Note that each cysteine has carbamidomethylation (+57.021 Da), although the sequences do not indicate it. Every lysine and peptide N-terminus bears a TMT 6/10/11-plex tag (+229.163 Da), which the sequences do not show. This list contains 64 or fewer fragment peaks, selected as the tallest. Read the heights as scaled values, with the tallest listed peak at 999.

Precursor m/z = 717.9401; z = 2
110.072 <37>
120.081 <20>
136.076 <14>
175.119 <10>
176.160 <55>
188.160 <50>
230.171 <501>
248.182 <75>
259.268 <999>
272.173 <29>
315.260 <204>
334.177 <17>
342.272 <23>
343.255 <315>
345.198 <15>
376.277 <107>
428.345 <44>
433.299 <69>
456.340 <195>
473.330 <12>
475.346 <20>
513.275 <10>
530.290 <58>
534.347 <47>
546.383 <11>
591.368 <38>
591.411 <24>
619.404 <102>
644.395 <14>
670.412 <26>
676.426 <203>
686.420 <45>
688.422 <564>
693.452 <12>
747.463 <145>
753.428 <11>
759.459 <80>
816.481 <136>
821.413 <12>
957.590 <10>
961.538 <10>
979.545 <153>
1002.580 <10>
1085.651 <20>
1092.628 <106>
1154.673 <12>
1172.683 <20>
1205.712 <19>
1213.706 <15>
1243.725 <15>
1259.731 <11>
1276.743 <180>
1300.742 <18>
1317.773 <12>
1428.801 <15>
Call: IIYGAPGTGK
Assignment confidence: confident
Calculated mass: 1433.8648 Da
Precursor mass error: +0.6 ppm
Explained intensity: 63%
Bonds covered: 9 of 9
Protein match: Type II restriction enzyme BsuMI component YdiS (ydiS, O34885)
Residues: 35-44
Species: Bacillus subtilis
Residues the ladder does not order: none
Ion assignments: 376.277: y1 | 433.299: y2 | 534.347: y3 | 591.368: y4 | 688.422: y5 | 759.459: y6 | 816.481: y7 | 979.545: y8 | 1092.628: y9 | 343.255: b1 | 456.340: b2 | 619.404: b3 | 676.426: b4 | 747.463: b5 | 1002.580: b8 | 670.412: y5-H2O | 961.538: y8-H2O | 315.260: a1 | 428.345: a2 | 591.411: a3 | 334.177: int IYG | 136.076: immonium Y | 230.171: whole tag

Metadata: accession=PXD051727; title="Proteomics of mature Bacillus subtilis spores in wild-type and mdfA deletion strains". The sample originates from Bacillus subtilis PY79. Sample details: strain: PY79; material: mature spores; extract: high pH reversed-phase peptide fraction; fraction: 6. Cleavage enzyme: trypsin. The measurements were made on Orbitrap Fusion.